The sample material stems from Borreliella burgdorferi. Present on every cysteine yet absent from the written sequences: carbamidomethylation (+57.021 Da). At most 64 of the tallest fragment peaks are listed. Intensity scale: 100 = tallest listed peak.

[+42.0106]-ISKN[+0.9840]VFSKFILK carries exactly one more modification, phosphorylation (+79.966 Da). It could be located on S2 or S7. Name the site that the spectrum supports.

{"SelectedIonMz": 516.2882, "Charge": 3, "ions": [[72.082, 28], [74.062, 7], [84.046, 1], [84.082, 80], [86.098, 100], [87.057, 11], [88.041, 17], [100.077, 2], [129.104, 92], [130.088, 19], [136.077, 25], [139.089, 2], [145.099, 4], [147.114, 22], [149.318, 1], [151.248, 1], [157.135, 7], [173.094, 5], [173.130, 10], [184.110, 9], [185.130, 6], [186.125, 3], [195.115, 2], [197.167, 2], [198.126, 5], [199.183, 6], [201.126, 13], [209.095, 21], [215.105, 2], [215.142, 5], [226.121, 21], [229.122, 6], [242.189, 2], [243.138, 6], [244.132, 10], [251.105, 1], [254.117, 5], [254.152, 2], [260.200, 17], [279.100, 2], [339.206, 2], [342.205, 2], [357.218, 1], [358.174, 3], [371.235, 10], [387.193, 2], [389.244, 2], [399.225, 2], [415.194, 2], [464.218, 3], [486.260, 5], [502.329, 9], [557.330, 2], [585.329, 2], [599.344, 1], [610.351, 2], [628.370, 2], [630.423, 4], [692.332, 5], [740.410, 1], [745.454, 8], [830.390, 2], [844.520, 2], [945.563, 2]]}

b2 at 243.138, b3 at 371.235 and b4 at 486.260: consistent with S7, not with S2. With the modification at S7, the peptide reads [+42.0106]-ISKN[+0.9840]VFS[+79.9663]KFILK.

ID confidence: strong
Labelled peaks: imm(V) at 72.082, y1++ at 74.062, imm(K-NH3) at 84.082, imm(L/I) at 86.098, y1-H2O at 129.104, y1-NH3 at 130.088, y1 at 147.114, b3++ at 186.125, a2 at 215.142, y2-H2O at 242.189, b2 at 243.138, y2 at 260.200, b3 at 371.235, y6-H2O++ at 399.225, b4 at 486.260, a5 at 557.330, b5 at 585.329